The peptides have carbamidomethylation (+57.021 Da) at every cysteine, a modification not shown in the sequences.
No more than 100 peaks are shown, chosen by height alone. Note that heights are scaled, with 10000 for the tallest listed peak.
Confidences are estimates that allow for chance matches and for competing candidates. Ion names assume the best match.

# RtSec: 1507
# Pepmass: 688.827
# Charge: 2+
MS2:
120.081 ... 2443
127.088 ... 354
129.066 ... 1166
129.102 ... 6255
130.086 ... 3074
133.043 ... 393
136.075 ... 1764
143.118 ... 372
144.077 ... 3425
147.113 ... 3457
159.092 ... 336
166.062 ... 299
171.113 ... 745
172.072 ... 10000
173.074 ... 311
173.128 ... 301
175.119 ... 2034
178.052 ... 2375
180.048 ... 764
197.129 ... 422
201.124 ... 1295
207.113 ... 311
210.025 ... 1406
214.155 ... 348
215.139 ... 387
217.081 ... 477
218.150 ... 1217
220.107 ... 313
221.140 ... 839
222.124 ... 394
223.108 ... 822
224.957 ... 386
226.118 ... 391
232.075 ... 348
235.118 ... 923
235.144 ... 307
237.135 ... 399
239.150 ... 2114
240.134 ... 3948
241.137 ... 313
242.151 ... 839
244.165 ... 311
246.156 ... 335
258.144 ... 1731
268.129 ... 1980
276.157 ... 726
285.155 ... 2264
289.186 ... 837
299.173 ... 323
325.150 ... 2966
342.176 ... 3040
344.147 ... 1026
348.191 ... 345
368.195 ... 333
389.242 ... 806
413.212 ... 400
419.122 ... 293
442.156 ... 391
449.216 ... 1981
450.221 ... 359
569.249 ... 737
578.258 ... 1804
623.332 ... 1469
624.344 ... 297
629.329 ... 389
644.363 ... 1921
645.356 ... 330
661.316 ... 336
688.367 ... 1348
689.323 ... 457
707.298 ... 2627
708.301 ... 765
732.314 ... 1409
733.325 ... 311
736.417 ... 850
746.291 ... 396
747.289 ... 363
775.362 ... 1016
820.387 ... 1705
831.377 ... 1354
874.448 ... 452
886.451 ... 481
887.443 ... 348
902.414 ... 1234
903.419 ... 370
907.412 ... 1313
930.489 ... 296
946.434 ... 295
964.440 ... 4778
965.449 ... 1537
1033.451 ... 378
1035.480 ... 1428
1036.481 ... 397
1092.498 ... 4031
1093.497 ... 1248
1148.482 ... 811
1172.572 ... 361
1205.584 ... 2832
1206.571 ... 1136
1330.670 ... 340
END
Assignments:
* 147.113 = y1
* 218.150 = y2
* 289.186 = y3
* 449.216 = y4
* 578.258 = y5
* 707.298 = y6
* 820.387 = y7
* 907.412 = y8
* 964.440 = y9
* 1035.480 = y10
* 1092.498 = y11
* 1205.584 = y12
* 172.072 = b1
* 285.155 = b2
* 342.176 = b3
* 413.212 = b4
* 129.102 = y1-H2O
* 130.086 = y1-NH3
* 201.124 = y2-NH3
* 946.434 = y9-H2O
* 268.129 = b2-NH3
* 325.150 = b3-NH3
* 144.077 = a1
* 129.066 = internal-GA
* 143.118 = internal-LG-CO
* 171.113 = internal-LG
* 232.075 = internal-CA
* 240.134 = internal-GSI-H2O
* 242.151 = internal-LGA
* 258.144 = internal-GSI
* 299.173 = internal-LGAG
* 419.122 = internal-EEC
* 133.043 = imm. C(cam)
* 173.074 = b1 iso1
* 241.137 = internal-GSI-H2O iso1
* 450.221 = y4 iso1
* 708.301 = y6 iso1
* 965.449 = y9 iso1
* 1036.481 = y10 iso1
* 1093.497 = y11 iso1
Likeliest peptide: (carb)-QLGAGSIEECAAK
Probability: 0.90
Alternatives: nothing close
Chemical formula: C55H93N17O22S; Intensity explained: 64%; Cleavages seen: 12 of 12; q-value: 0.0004; Organism: Homo sapiens; Precursor neutral mass: 1375.639 Da

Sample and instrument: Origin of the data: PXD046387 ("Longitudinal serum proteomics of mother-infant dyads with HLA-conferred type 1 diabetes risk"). Derived from Homo sapiens. The sample: material: serum; clinical group: HLA-conferred type 1 diabetes risk. Cleaved with trypsin. MS instrument: Q Exactive HF | fragmentation: HCD.